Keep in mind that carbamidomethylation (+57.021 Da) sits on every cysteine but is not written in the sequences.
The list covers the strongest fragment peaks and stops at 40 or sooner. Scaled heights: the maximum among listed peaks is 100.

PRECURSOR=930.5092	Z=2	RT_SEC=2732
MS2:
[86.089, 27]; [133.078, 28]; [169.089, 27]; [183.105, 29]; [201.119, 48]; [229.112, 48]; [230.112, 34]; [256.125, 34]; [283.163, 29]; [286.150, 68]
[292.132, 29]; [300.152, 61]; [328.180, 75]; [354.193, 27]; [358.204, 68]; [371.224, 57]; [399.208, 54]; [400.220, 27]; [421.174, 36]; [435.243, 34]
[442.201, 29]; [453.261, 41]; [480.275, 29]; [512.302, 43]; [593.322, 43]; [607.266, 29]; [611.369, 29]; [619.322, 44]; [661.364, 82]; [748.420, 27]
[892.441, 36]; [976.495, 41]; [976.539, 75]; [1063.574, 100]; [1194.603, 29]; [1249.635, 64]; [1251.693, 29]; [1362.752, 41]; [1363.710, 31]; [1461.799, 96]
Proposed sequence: VADLVLWSPAFFGVKPN
Assignment confidence: likely
Precursor neutral mass: 1859.004 Da
Fragment annotation:
- y2, 230.112
- y3, 358.204
- b5-H2O, 480.275
- b6, 611.369
- int(PAFFGV), 619.322
- y6, 661.364
- y9, 976.539
- y10, 1063.574
- y11, 1249.635
- y13, 1461.799

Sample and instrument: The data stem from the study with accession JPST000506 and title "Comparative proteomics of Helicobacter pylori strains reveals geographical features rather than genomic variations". Conditions of this sample: organism: Helicobacter pylori. Cleaved with trypsin.